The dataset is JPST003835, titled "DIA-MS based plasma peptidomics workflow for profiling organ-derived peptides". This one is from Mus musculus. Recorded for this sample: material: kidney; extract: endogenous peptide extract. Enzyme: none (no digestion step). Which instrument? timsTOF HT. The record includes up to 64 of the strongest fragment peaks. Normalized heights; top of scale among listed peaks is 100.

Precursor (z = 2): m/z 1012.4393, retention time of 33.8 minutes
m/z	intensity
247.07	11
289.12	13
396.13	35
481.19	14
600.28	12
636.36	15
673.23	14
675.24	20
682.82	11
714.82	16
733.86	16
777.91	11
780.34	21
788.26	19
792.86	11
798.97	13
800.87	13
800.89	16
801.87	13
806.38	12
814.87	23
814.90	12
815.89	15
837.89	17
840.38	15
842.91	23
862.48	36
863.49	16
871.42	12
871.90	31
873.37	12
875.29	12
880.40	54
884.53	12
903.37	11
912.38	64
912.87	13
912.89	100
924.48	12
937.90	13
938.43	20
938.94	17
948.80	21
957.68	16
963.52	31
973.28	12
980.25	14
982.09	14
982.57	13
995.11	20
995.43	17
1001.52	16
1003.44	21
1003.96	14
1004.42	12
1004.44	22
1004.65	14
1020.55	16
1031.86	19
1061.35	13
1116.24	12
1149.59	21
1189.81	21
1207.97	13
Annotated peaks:
  247.07 y2-H2O
  396.13 y3
  673.23 y6
  788.26 y7
  806.38 b16-NH3(2+)
  814.87 b16(2+)
  862.48 b8
  871.90 b17-NH3(2+)
  875.29 y8
  880.40 b17(2+)
  903.37 y17-H2O(2+)
  912.38 y17(2+)
  912.89 y17(2+) iso1
  937.90 b18(2+)
  963.52 b9
  1003.44 p-H2O(2+)
  1020.55 b10
  1061.35 y10
  1149.59 b11
Putative peptide: SLPSHLNLTGESDGGYMDM
Reliability: 0.99
Could also be: nothing close
Formula: C84H130N22O32S2
Monoisotopic mass: 2022.8663 Da
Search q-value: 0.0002
Taxon: Mus musculus
Order not shown by the fragments: S1-L2, P3-L8, G14-Y16